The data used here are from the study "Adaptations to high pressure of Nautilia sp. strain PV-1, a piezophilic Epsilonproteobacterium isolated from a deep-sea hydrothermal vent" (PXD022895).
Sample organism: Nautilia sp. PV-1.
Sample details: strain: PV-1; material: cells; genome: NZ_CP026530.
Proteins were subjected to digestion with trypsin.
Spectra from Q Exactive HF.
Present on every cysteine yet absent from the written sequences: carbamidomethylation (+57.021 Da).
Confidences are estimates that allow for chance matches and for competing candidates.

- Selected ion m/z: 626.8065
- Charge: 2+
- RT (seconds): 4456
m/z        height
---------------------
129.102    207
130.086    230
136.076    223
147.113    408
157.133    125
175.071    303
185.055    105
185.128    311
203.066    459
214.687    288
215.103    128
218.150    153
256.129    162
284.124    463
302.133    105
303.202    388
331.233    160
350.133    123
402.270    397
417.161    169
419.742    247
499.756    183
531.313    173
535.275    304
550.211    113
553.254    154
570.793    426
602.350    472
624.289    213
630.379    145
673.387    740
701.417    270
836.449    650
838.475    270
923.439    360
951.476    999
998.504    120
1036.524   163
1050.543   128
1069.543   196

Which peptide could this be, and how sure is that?
1) DSVDYAAEVGVK [99%]

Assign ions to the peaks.
147.113 is y1, 303.202 is y3, 402.270 is y4, 531.313 is y5, 602.350 is y6, 673.387 is y7, 836.449 is y8, 951.476 is y9, 1050.543 is y10, 203.066 is b2, 302.133 is b3, 417.161 is b4, 129.102 is y1-H2O, 130.086 is y1-NH3, 185.055 is b2-H2O, 284.124 is b3-H2O, 175.071 is a2, 215.103 is internal VD, 350.133 is internal DYA, 136.076 is immonium Y

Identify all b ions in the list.
b2, b3 and b4.

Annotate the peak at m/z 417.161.
That peak, m/z 417.161, is b4: the first 4 residues (DSVD), charge 1+.